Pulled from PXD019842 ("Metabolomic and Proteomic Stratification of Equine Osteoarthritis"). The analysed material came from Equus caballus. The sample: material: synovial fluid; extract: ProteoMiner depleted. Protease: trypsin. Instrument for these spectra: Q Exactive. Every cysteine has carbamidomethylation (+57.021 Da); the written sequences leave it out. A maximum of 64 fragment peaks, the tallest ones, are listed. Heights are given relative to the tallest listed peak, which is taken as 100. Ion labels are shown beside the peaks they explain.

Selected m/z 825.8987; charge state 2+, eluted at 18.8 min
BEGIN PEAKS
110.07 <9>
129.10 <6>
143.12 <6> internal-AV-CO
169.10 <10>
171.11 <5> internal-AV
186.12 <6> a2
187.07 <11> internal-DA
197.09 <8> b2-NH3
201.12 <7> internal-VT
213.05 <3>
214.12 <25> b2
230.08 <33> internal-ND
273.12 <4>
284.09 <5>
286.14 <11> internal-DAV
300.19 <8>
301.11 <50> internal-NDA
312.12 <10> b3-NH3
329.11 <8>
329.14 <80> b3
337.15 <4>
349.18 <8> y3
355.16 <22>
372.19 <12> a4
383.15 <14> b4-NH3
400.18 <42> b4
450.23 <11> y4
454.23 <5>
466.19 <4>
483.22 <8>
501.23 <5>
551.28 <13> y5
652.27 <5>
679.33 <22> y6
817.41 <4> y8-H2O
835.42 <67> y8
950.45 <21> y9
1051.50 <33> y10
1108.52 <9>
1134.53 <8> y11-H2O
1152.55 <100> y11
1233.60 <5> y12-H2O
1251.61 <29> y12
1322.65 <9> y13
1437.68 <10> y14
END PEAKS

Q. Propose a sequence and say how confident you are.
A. VNDAVTTDGVQTTRSS (firm)

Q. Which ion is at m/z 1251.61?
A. The peak at m/z 1251.61 belongs to y12, i.e. the last 12 residues (VTTDGVQTTRSS), charge 1+.